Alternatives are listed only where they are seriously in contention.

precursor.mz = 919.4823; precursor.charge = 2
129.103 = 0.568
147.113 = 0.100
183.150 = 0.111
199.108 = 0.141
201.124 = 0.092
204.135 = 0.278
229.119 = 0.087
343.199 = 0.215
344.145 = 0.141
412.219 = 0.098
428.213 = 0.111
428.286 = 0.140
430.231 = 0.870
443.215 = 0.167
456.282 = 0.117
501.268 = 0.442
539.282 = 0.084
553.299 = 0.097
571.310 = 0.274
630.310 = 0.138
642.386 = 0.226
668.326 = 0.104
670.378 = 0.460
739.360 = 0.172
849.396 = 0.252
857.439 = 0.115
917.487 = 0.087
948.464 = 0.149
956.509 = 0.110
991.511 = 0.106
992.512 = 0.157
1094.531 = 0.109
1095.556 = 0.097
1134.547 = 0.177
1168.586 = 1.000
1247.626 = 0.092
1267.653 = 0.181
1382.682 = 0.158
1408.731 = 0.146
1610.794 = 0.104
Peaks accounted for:
129.103 → y1-H2O
147.113 → y1
201.124 → internal DI-CO
204.135 → y2
229.119 → internal DI
343.199 → b3
344.145 → internal DID
412.219 → y4-H2O
428.213 → internal NLEA
428.286 → a4
430.231 → y4
443.215 → internal VDID
456.282 → b4
501.268 → y5
539.282 → b10-H2O(2+)
553.299 → b5-H2O
571.310 → b5
630.310 → y6
642.386 → a6
668.326 → internal PDVNLE
670.378 → b6
857.439 → y8
956.509 → y9
1168.586 → y11
1267.653 → y12
1382.682 → y13
1408.731 → b13
1610.794 → y15
Assignment: KVDIDVPDVNLEAPEGK [confident]
Theoretical neutral mass: 1836.9469 Da
Error: +1.7 ppm
Bond coverage: 12 of 16
From protein: Neuroblast differentiation-associated protein AHNAK (AHNAK, Q09666)
Position in protein: 1545-1561
Protein's organism: Homo sapiens
Neutral mass: 1836.950 Da
Stretches of unproven order: K1-V2, P7-D8, N10-L11, P14-E15

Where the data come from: The origin of the sample is Homo sapiens. Ions fragmented via HCD.